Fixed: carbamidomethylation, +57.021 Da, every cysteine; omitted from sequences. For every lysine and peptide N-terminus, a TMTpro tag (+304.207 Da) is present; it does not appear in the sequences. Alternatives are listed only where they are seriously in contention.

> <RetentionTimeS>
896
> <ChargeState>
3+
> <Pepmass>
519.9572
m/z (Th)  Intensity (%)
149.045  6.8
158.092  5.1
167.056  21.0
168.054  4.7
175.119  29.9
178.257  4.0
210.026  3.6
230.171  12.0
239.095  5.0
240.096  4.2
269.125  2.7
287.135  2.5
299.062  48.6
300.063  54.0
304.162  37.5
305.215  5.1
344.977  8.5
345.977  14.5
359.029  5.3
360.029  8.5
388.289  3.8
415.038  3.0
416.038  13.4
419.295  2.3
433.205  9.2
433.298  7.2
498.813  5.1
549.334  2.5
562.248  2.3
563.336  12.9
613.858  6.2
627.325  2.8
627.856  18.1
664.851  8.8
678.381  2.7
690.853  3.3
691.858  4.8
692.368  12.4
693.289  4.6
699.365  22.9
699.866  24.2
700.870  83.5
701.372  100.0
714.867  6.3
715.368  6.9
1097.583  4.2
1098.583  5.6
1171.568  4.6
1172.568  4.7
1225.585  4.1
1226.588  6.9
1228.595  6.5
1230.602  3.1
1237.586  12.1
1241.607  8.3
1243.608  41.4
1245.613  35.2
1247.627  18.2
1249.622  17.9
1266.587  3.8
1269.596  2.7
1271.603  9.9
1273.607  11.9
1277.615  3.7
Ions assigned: 175.119 (y(1)), 304.162 (y(2)), 433.205 (y(3)), 562.248 (y(4)), 693.289 (y(5)), 498.813 (b(3)²⁺), 563.336 (b(4)²⁺), 627.856 (b(5)²⁺), 158.092 (y(1)-NH3), 287.135 (y(2)-NH3), 305.215 (tag ion)
Best match: QKMEEER
Confidence: confident
Modified residues: only the fixed ones
Molecular formula: C53[13C]14H114N14[15N]4O21S
Precursor mass error: +1.3 ppm
Bonds covered: 5 of 6
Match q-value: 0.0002
Source protein: Nexilin (Nexn, Q7TPW1)
Neutral mass: 1556.850 Da
Stretches of unproven order: Q1-K2

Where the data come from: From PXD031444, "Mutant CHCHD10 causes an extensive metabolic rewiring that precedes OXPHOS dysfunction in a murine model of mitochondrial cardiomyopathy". The sample material stems from Mus musculus. Sample details: material: heart. Proteins were proteolysed with trypsin. Recorded with HCD fragmentation (instrument: Orbitrap Fusion Lumos).